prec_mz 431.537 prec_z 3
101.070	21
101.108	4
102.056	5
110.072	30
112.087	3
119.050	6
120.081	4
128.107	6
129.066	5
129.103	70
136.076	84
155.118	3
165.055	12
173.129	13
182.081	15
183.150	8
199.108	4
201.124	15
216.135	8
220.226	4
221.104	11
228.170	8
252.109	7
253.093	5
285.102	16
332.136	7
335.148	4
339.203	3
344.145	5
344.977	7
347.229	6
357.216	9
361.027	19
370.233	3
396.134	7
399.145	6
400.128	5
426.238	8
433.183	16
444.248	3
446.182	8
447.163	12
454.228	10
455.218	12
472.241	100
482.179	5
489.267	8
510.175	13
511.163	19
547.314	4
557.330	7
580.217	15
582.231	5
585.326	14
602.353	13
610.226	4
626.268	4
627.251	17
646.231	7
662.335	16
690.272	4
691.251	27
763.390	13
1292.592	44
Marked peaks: 182.08 is y_1 +Y | 433.18 is y_3 +HN | 580.22 is y_4 +M(ox) | 228.17 is b_2 +KV | 357.22 is b_3 +E | 472.24 is b_4 +D | 585.33 is b_5 +I | 691.25 is y_5-NH3 | 339.20 is b_3-H2O | 454.23 is b_4-H2O | 455.22 is b_4-NH3 | 101.11 is a_1 | 444.25 is a_4 | 557.33 is a_5 | 1292.59 is p | 252.11 is int. HN | 285.10 is int. M(ox)H | 344.15 is int. VED | 399.15 is int. M(ox)HN | 101.07 is immonium Q | 102.06 is immonium E | 110.07 is immonium H | 136.08 is immonium Y
Sequences that fit: {"KVEDIQM(ox)HNY": "99%"}
Monoisotopic mass: 1291.5867 Da
Explained intensity: 54%
Bonds covered: 7 of 9
Precursor neutral mass: 1291.589 Da
Order not shown by the fragments: K1-V2, H8-N9

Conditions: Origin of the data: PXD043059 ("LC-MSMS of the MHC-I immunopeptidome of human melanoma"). The specimen is from Homo sapiens. Sample conditions: extract: MHC class I immunoprecipitated peptides. The samples were not digested with a protease. Which instrument? orbitrap.